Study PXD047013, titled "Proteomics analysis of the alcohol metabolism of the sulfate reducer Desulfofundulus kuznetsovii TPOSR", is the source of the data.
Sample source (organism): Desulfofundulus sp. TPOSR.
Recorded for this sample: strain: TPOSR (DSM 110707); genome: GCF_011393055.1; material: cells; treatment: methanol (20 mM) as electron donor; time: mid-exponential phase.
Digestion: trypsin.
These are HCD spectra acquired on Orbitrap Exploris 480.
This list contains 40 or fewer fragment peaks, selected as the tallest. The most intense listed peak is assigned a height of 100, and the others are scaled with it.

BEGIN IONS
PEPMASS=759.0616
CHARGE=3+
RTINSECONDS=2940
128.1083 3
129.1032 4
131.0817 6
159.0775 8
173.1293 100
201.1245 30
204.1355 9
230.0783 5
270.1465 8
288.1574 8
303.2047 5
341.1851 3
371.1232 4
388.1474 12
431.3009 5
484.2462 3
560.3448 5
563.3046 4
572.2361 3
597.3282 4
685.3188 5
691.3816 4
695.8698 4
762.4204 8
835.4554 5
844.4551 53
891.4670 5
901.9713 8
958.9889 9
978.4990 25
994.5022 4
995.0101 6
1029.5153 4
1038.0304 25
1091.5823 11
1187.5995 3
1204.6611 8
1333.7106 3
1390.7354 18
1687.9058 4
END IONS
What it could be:
- SISANDPSIGELISEAMEKVGK 99%
Modified residues: none
Calculated monoisotopic mass: 2274.1413 Da
Mass error: +9.5 ppm
Explained intensity: 96%
Cleavages seen: 18 of 21
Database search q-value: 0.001
Source protein: Chaperonin GroEL (groEL, A0A1M6E6S5)
Specificity: one end was not made by the enzyme
Order taken from the database: S1-I2, S8-I9, G21-K22
Fragment assignments:
173.1293: a2
844.4551: y16++
201.1245: b2
1038.0304: y20++
978.4990: y9
1390.7354: y13
388.1474: int. SAND
1091.5823: y10
958.9889: y18++
204.1355: y2
762.4204: y7
270.1465: b3-H2O
288.1574: b3
1204.6611: y11
159.0775: int. SA
901.9713: y17++
131.0817: int. SA-CO
995.0101: y19++ isotope
303.2047: y3
431.3009: y4
230.0783: int. ND
685.3188: b7
835.4554: y16-H2O++
891.4670: y8
560.3448: y5
129.1032: y1-H2O
994.5022: y19++
695.8698: y13++
691.3816: y6
1687.9058: y16
597.3282: int. PSIGEL
1029.5153: y20-NH3++
484.2462: int. PSIGE
341.1851: b4-H2O
1333.7106: y12